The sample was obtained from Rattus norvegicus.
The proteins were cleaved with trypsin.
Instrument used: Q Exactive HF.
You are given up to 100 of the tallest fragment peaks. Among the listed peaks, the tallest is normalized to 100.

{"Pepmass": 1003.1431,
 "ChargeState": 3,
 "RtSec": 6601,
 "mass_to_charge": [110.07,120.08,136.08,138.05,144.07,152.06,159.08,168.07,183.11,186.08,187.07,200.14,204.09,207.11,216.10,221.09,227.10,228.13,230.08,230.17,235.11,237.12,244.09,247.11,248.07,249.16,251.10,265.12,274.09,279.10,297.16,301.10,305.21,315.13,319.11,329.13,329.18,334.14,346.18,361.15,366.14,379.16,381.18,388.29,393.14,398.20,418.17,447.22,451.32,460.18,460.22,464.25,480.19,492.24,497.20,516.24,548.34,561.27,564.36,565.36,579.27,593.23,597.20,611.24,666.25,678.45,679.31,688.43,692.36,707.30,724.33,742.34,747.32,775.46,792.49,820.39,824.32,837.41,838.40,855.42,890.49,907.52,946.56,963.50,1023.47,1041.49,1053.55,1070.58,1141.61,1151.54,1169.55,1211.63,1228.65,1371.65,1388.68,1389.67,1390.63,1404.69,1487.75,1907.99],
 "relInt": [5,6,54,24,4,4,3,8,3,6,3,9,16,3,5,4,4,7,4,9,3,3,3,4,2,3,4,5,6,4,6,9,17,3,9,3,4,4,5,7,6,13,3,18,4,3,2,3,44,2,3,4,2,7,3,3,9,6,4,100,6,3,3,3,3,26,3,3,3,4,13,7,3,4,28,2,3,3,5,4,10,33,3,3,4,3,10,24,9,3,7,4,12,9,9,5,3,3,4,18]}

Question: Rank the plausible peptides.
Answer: YTNLSYIGEGAYGMVC[Carbamidomethyl]SAYDNLNK[TMTpro], probability 0.99

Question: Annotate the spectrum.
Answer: imm. Y (136.08), SA internal (159.08), GE internal (187.07), NL-CO internal (200.14), AY-CO internal (207.11), TN internal (216.10), YG internal (221.09), NL internal (228.13), DN internal (230.08), AY internal (235.11), a2 (237.12), GEG internal (244.09), b2-H2O (247.11), C[Carbamidomethyl]S internal (248.07), SY internal (251.10), b2 (265.12), YD internal (279.10), C[Carbamidomethyl]SA-H2O internal (301.10), cleaved tag (305.21), GEGA internal (315.13), C[Carbamidomethyl]SA internal (319.11), TNL internal (329.18), b3-H2O (361.15), b3 (379.16), YDN internal (393.14), VC[Carbamidomethyl]SA internal (418.17), y1 (451.32), a4 (464.25), b4 (492.24), y2-NH3 (548.34), b5-H2O (561.27), y2 (565.36), b5 (579.27), y3 (678.45), b6-H2O (724.33), b6 (742.34), y4-NH3 (775.46), y4 (792.49), b7-H2O (837.41), y12²⁺ (838.40), b7 (855.42), y5-NH3 (890.49), y5 (907.52), b9-H2O (1023.47), b9 (1041.49), y6-NH3 (1053.55), y6 (1070.58), y7 (1141.61), b11-H2O (1151.54), b11 (1169.55), y8-NH3 (1211.63), y8 (1228.65), y9 (1388.68), y10 (1487.75)

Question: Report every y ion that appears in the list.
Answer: y1, y2, y3, y4, y5, y6, y7, y8, y9, y10 and y12.